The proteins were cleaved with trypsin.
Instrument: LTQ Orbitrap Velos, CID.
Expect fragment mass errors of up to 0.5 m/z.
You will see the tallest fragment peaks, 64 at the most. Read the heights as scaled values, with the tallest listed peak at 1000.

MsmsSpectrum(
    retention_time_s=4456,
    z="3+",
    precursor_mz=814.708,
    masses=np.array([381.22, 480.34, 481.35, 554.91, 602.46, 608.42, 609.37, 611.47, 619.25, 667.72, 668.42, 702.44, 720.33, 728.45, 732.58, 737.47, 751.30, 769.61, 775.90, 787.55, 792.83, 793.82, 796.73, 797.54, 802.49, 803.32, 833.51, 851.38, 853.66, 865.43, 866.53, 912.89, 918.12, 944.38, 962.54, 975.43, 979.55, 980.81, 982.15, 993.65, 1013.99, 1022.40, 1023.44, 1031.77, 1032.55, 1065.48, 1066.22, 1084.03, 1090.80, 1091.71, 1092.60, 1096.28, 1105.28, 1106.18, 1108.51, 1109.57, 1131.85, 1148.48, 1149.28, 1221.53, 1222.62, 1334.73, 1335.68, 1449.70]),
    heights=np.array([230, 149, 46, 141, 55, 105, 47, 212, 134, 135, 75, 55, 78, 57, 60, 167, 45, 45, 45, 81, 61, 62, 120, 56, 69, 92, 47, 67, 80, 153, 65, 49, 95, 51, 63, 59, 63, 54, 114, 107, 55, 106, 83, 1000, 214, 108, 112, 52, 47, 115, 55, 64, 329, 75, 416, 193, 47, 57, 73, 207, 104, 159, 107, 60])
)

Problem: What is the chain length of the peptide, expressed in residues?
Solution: 20 residues in total.

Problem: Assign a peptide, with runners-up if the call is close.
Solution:
* M[Oxidation]ENDLTMQELLDQQEQVFSK - probable

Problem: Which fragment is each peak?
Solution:
  381.22 y3
  480.34 y4
  481.35 y4 M+1
  554.91 y9(2+) or b9(2+)
  608.42 y5
  609.37 y5 M+1
  611.47 y10(2+) or b10(2+)
  619.25 b5
  667.72 b11(2+) or y11(2+)
  720.33 b6
  732.58 y12(2+)
  737.47 y6
  787.55 y13-18(2+)
  796.73 y13(2+)
  851.38 b7
  853.66 b14(2+) or y14-17(2+)
  865.43 y7
  866.53 y7 M+1
  918.12 b15(2+)
  975.43 y8-18
  979.55 b8
  982.15 b16(2+)
  993.65 y8
  1022.40 b17-18(2+)
  1031.77 b17(2+)
  1105.28 b18(2+)
  1108.51 b9 or y9
  1221.53 b10
  1222.62 b10 M+1
  1334.73 y11
  1335.68 y11 M+1
  1449.70 b12

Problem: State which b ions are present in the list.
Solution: b5, b6, b7, b8, b10, b12, b15, b16, b17 and b18.

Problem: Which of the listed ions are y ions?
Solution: y3, y4, y5, y6, y7, y8, y11, y12 and y13.

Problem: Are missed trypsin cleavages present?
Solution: No missed cleavages.